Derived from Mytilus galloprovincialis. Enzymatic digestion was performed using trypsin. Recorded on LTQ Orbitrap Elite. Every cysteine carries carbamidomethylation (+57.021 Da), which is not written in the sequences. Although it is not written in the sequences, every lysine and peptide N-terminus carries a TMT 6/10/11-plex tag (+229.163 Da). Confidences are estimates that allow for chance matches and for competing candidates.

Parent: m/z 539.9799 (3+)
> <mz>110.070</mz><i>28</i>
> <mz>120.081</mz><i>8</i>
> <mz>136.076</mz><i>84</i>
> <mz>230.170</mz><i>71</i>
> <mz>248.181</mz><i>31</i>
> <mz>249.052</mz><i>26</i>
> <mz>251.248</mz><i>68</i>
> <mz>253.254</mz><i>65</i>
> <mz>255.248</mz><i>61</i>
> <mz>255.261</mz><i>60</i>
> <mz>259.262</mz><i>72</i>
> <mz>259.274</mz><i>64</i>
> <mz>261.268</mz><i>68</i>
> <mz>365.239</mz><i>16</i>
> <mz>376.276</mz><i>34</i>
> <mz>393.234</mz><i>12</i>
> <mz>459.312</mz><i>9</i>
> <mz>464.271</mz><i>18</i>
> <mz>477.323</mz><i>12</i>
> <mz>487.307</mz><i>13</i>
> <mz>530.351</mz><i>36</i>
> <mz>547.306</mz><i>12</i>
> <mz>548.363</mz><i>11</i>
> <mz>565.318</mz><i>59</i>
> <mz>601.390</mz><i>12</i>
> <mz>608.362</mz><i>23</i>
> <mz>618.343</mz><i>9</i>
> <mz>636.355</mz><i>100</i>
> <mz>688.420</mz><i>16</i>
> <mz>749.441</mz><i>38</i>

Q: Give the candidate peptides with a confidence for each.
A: YATALYSAATK (secure, 99%)

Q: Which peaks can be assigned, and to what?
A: y1 (376.276); y2 (477.323); y3 (548.363); b1 (393.234); b2 (464.271); b3 (565.318); b4 (636.355); b5 (749.441); y2-H2O (459.312); y3-H2O (530.351); y4-H2O (601.390); y5-H2O (688.420); b3-H2O (547.306); b4-H2O (618.343); a1 (365.239); a4 (608.362); immonium Y (136.076); whole tag (230.170)